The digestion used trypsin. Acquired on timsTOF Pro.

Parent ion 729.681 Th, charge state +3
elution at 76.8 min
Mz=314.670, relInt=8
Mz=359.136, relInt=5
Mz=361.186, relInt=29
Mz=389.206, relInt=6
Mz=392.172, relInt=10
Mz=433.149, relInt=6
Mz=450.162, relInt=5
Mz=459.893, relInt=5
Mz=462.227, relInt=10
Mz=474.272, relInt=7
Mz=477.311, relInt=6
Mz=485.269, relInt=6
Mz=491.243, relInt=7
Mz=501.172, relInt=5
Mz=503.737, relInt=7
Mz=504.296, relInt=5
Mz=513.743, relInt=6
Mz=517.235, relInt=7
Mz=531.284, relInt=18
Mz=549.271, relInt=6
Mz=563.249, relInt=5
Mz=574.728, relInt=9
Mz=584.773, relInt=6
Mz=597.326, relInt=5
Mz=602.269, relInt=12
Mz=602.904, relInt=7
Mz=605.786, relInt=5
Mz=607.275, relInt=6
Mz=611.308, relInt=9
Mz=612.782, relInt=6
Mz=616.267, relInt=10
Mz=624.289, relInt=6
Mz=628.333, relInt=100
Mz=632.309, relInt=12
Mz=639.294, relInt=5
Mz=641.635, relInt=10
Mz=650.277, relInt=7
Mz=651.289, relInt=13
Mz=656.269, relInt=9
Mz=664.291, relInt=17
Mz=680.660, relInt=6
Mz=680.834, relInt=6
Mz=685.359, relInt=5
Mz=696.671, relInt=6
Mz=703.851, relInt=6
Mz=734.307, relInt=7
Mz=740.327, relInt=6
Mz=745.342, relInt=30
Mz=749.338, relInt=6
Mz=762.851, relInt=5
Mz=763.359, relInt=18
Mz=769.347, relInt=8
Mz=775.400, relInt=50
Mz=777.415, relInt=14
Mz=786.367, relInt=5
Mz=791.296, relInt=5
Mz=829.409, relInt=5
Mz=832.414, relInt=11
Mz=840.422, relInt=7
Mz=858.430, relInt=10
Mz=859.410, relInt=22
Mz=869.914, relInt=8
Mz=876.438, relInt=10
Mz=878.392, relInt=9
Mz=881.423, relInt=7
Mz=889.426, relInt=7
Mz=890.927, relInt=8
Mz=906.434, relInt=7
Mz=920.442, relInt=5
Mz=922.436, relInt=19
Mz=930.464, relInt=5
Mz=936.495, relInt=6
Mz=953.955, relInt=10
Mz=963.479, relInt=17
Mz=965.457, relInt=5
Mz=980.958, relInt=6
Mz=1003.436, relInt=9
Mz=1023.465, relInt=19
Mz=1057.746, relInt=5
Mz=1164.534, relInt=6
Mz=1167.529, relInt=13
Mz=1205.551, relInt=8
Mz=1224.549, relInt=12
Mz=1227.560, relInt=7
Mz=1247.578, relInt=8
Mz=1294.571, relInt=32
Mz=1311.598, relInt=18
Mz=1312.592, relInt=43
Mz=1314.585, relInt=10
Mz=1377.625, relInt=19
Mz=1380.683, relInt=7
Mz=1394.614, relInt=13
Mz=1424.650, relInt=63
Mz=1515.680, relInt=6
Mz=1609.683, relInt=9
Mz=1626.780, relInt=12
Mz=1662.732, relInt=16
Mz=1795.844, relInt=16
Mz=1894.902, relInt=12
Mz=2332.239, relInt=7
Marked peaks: y8+ = 963.479 | y11+ +MAM[Oxidation] = 1312.592 | y13++ +NA = 749.338 | y15++ +RW = 920.442 | b4+ = 504.296 | b10++ = 612.782 | b13+ +VM[Oxidation]R = 1626.780 | b15++ +AN = 906.434 | y10-NH3+ = 1164.534 | y11-H2O+ = 1294.571 | y13-H2O++ = 740.327 | b7-NH3+ = 858.430
Candidate peptides:
* SFIRWNAMAM[Oxidation]VM[Oxidation]RANDNK, toss-up
* SFIRWNAM[Oxidation]AMVM[Oxidation]RANDNK, long shot